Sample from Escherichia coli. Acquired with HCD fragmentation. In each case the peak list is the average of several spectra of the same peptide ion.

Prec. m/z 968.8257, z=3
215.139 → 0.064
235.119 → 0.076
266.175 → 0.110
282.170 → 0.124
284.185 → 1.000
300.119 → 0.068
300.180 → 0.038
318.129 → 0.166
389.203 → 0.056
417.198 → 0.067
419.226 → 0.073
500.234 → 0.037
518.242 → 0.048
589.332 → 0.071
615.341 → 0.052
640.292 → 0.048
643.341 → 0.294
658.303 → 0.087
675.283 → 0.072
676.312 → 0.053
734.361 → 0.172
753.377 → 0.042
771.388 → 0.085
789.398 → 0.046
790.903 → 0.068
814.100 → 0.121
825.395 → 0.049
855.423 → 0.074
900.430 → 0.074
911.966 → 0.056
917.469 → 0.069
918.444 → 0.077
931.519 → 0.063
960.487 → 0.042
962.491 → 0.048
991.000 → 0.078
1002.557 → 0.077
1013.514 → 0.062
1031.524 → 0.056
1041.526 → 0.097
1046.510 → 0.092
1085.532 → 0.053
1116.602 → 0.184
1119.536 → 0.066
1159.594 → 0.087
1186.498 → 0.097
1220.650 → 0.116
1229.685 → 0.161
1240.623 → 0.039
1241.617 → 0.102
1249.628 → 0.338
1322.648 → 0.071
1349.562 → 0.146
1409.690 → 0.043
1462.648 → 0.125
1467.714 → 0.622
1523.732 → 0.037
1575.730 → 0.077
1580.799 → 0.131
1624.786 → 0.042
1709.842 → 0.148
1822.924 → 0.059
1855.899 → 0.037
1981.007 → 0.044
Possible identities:
#1 AEYTPHVDTGDYIIVLN(deam)ADKVAVTGNK (good, 90%)
Modifications: deamidation on N17 | Theoretical neutral mass: 2903.4553 Da | Bonds covered: 10 of 26 | Species: Escherichia coli
Matched peaks: 1349.562 b12 | 1462.648 b13 | 1220.650 y23^2+ | 1186.498 b11 | 1002.557 y10 | 1575.730 b14 | 419.226 y4 | 675.283 b12^2+ | 1322.648 b25^2+ | 589.332 y6 | 931.519 y9